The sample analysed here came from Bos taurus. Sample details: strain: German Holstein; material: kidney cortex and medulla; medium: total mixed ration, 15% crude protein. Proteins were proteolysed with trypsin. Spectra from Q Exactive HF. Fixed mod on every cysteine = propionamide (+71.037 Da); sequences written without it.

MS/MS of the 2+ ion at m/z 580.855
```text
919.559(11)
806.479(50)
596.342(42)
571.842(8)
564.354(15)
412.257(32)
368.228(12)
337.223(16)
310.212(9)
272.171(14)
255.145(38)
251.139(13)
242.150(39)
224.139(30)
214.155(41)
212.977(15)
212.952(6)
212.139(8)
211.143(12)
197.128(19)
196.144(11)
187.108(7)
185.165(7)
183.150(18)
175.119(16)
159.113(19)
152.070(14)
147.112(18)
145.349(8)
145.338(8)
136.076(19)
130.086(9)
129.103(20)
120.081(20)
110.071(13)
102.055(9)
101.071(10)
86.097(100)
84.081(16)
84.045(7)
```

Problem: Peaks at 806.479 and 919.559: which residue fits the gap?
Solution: They sit 113.080 apart, and that matches leucine or isoleucine (L/I) (residue mass 113.084).

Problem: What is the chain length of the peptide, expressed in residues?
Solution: A total of 11 residues.

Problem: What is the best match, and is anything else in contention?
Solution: QIIPIPSPPAK (firm, 99%)

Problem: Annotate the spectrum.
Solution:
- 84.05: immonium Q-NH3
- 84.08: immonium K-NH3
- 86.10: immonium L/I
- 101.07: a1
- 129.10: y1-H2O
- 130.09: y1-NH3
- 147.11: y1
- 183.15: internal IP-CO
- 211.14: internal IP
- 214.16: a2
- 224.14: b2-H2O
- 242.15: b2
- 337.22: b3-H2O
- 412.26: y4
- 571.84: precursor-H2O 2+
- 596.34: y6
- 806.48: y8
- 919.56: y9